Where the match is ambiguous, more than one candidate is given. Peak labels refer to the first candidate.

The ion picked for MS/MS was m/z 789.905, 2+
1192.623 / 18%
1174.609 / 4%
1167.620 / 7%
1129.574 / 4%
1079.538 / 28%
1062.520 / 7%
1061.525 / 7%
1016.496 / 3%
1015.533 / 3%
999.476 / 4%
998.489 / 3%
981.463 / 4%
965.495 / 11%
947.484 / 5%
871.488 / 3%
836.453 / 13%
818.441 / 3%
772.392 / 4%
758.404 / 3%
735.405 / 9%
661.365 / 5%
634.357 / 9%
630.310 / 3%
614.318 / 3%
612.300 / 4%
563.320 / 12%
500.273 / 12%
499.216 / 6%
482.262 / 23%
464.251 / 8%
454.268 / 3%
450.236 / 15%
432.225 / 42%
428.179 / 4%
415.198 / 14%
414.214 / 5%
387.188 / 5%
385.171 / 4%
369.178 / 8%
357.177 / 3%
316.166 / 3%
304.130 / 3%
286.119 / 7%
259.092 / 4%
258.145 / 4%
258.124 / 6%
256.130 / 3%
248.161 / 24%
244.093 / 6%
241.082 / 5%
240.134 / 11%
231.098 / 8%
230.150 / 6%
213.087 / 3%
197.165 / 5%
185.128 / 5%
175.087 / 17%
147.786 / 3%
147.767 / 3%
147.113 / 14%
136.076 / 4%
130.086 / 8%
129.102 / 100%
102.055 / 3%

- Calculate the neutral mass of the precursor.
  By the relation M = (m/z − 1.00728) × 2, M is 1577.795 Da.

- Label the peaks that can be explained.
  102.055 = a1 | 129.102 = y1-H2O | 130.086 = y1-NH3 | 147.113 = y1 | 185.128 = internal-AL | 230.150 = y2-H2O | 231.098 = a2 | 240.134 = internal-EK-H2O | 241.082 = b2-H2O | 244.093 = internal-NE | 248.161 = y2 | 258.145 = internal-EK | 259.092 = b2 | 286.119 = internal-W(ox)T-H2O | 304.130 = internal-W(ox)T | 316.166 = internal-LW(ox) | 357.177 = internal-LNE | 369.178 = b3-H2O | 387.188 = b3 | 432.225 = y3-H2O | 450.236 = y3 | 482.262 = b4-H2O | 500.273 = b4 | 563.320 = y4 | 614.318 = b5 | 634.357 = y5 | 735.405 = y6 | 818.441 = y7-H2O | 836.453 = y7 | 947.484 = y8-H2O | 965.495 = y8 | 998.489 = b9-H2O | 999.476 = b9-H2O M+1 | 1016.496 = b9 | 1061.525 = y9-H2O | 1062.520 = y9-NH3 | 1079.538 = y9 | 1129.574 = b10 | 1174.609 = y10-H2O | 1192.623 = y10

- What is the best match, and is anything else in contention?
  EEKLNETTALW(ox)TK
ID confidence: confident, 99%

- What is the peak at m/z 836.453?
  m/z 836.453 is labelled y7, which refers to the last 7 residues (TTALWTK), charge 1+.

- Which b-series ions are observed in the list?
  b2, b3, b4, b5, b9 and b10.

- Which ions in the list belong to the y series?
  y1, y2, y3, y4, y5, y6, y7, y8, y9 and y10.